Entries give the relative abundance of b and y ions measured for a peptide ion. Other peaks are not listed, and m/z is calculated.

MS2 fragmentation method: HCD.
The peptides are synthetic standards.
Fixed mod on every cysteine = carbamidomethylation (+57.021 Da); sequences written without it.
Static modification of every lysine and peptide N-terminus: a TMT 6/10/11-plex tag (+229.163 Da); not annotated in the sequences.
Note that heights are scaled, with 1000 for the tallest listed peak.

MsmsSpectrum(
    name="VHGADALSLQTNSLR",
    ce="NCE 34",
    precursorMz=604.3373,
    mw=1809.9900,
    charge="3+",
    mz_array=np.array([175.119, 233.652, 262.163, 288.203, 297.682, 329.239, 355.195, 375.235, 390.714, 447.256, 466.298, 489.278, 490.772, 523.319, 547.314, 590.326, 594.356, 709.383, 718.384, 780.420, 831.468, 893.504, 918.500, 980.536, 1031.584, 1102.621]),
    intensity_array=np.array([80, 60, 90, 20, 80, 40, 1000, 30, 650, 80, 60, 70, 90, 30, 10, 240, 30, 120, 260, 150, 110, 40, 240, 20, 40, 10]),
    ion=["y1", "b2(2+)", "b3(2+)", "y2", "b4(2+)", "b1", "b5(2+)", "y3", "b6(2+)", "b7(2+)", "b2", "y4", "b8(2+)", "b3", "b9(2+)", "y5", "b4", "b5", "y6", "b6", "y7", "b7", "y8", "b8", "y9", "y10"]
)

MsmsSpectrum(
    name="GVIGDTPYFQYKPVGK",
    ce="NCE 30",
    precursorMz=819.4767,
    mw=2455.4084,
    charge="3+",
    mz_array=np.array([287.192, 376.276, 386.260, 433.297, 493.842, 499.344, 532.366, 556.366, 575.373, 629.418, 639.403, 671.393, 712.937, 772.440, 842.995, 893.519, 914.506, 951.032, 979.543, 986.676, 1012.567, 1032.556, 1036.085, 1041.077, 1085.619, 1179.625, 1277.798, 1307.683, 1470.747]),
    intensity_array=np.array([85, 85, 277, 192, 149, 170, 43, 43, 170, 1000, 128, 575, 128, 234, 213, 468, 724, 21, 192, 106, 64, 106, 149, 21, 43, 64, 43, 64, 43]),
    ion=["b1", "y1", "b2", "y2", "y5(2+)", "b3", "y3", "b4", "y6(2+)", "y4", "y7(2+)", "b5", "y8(2+)", "b6", "y10(2+)", "y11(2+)", "b12(2+)", "y12(2+)", "y13(2+)", "y5", "b14(2+)", "b8", "y14(2+)", "b15(2+)", "y15(2+)", "b9", "y7", "b10", "b11"]
)

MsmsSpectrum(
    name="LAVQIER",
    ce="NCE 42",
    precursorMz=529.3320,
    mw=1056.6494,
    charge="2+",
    mz_array=np.array([175.119, 304.162, 343.254, 414.291, 417.246, 513.360, 545.304, 641.418, 644.373, 715.410, 754.502, 883.545]),
    intensity_array=np.array([1000, 70, 270, 530, 50, 560, 50, 540, 60, 180, 80, 70]),
    ion=["y1", "y2", "b1", "b2", "y3", "b3", "y4", "b4", "y5", "y6", "b5", "b6"]
)

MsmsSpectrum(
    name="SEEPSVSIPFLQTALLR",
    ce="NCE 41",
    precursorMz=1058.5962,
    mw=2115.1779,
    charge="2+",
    mz_array=np.array([175.119, 288.203, 317.202, 401.287, 446.245, 573.372, 575.287, 672.340, 701.430, 759.372, 771.456, 814.515, 858.441, 945.473, 961.583, 1058.636, 1171.720, 1258.752, 1302.678, 1357.820, 1444.852, 1541.905, 1670.948, 1942.073]),
    intensity_array=np.array([554, 108, 554, 77, 1000, 92, 969, 154, 77, 431, 77, 77, 292, 539, 46, 631, 77, 169, 31, 46, 46, 308, 31, 15]),
    ion=["y1", "y2", "b1", "y3", "b2", "y5", "b3", "b4", "y6", "b5", "y14(2+)", "y7", "b6", "b7", "y8", "y9", "y10", "y11", "b10", "y12", "y13", "y14", "y15", "b16"]
)

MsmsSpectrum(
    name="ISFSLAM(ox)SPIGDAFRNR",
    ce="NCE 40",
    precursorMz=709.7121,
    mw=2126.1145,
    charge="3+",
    mz_array=np.array([175.119, 223.135, 289.162, 296.669, 332.188, 343.254, 389.701, 418.212, 430.286, 445.263, 474.754, 523.281, 566.797, 577.355, 592.331, 663.369, 664.387, 777.471, 835.417, 848.508, 948.501, 995.543, 1045.554, 1132.586]),
    intensity_array=np.array([260, 20, 130, 30, 820, 340, 40, 50, 260, 20, 40, 420, 160, 260, 20, 240, 1000, 520, 90, 470, 20, 20, 70, 20]),
    ion=["y1", "y3(2+)", "y2", "y4(2+)", "y5(2+)", "b1", "y6(2+)", "y7(2+)", "b2", "y3", "y8(2+)", "y9(2+)", "y10(2+)", "b3", "y4", "y5", "b4", "b5", "y7", "b6", "y8", "b7", "y9", "y10"]
)

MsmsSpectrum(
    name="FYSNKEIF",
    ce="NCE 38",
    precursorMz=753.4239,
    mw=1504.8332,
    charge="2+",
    mz_array=np.array([377.239, 540.302, 549.821, 614.342, 627.334, 670.884, 741.377, 765.471, 879.514, 966.546, 1129.609]),
    intensity_array=np.array([370, 240, 180, 1000, 130, 290, 100, 100, 100, 200, 260]),
    ion=["b1", "b2", "b5(2+)", "b6(2+)", "b3", "b7(2+)", "b4", "y4", "y5", "y6", "y7"]
)

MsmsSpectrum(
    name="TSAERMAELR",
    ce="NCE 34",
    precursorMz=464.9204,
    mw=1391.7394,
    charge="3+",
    mz_array=np.array([175.119, 288.203, 310.165, 331.218, 387.719, 388.216, 417.246, 418.250, 452.737, 453.239, 488.283, 488.758, 489.287, 531.772, 553.279, 609.821, 618.330, 619.323, 1105.551]),
    intensity_array=np.array([270, 600, 20, 30, 150, 220, 60, 80, 10, 40, 160, 110, 170, 50, 1000, 190, 450, 450, 10]),
    ion=["y1", "y2", "y5(2+)", "b1", "b5(2+)", "y6(2+)", "y3", "b2", "y7(2+)", "b6(2+)", "y4", "b7(2+)", "b3", "y9(2+)", "b8(2+)", "b9(2+)", "b4", "y5", "b8"]
)

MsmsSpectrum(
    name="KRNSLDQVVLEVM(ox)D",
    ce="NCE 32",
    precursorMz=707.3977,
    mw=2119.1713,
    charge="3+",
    mz_array=np.array([134.045, 281.080, 294.218, 372.268, 380.149, 529.348, 586.861, 622.275, 650.891, 700.425, 749.959, 806.501, 871.022, 920.556, 1172.715]),
    intensity_array=np.array([10, 480, 20, 10, 110, 30, 460, 10, 330, 660, 840, 470, 1000, 130, 10]),
    ion=["y1", "y2", "b1(2+)", "b2(2+)", "y3", "b5(2+)", "b6(2+)", "y5", "b7(2+)", "b8(2+)", "b9(2+)", "b10(2+)", "b11(2+)", "b12(2+)", "b6"]
)

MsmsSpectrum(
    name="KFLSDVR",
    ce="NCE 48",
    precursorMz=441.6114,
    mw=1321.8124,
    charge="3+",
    mz_array=np.array([175.119, 274.187, 294.218, 367.752, 389.214, 424.294, 467.810, 476.246, 525.323, 736.399]),
    intensity_array=np.array([650, 1000, 100, 100, 10, 40, 20, 10, 30, 10]),
    ion=["y1", "y2", "b1(2+)", "b2(2+)", "y3", "b3(2+)", "b4(2+)", "y4", "b5(2+)", "y6"]
)